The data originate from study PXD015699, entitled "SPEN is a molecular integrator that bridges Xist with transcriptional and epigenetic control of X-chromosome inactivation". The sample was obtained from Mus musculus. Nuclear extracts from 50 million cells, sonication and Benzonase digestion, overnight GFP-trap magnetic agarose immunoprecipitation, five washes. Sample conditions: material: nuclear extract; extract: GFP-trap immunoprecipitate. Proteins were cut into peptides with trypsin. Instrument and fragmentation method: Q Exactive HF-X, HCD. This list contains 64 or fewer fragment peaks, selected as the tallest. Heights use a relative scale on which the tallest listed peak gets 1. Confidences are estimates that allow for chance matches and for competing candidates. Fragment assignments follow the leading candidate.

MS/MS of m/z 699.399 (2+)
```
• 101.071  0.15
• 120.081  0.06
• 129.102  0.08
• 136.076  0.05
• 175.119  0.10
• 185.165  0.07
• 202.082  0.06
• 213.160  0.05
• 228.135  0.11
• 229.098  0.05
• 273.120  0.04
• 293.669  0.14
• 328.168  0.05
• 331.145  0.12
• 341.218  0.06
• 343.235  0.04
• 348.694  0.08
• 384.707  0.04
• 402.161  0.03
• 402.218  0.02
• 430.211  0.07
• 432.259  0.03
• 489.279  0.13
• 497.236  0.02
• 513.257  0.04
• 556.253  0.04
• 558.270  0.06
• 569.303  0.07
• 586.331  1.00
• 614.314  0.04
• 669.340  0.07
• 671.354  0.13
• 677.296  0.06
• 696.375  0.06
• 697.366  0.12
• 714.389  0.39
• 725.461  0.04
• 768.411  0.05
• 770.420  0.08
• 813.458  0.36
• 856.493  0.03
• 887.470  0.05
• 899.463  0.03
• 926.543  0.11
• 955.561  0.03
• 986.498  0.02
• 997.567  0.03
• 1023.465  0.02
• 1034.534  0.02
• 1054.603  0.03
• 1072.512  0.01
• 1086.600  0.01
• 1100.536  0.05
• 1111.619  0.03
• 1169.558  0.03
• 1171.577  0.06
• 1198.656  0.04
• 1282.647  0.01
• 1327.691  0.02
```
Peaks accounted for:
ion	m/z
y3	343.235
y8	856.493
y9	955.561
y10	1086.600
y1-H2O	129.102
Candidate: LTPMVMPVSVPVK, probability 0.90
Modified residues: none | Formula: C64H112N14O16S2 | Theoretical neutral mass: 1396.7822 Da | Explained intensity: 4% | Observed mass: 1396.783 Da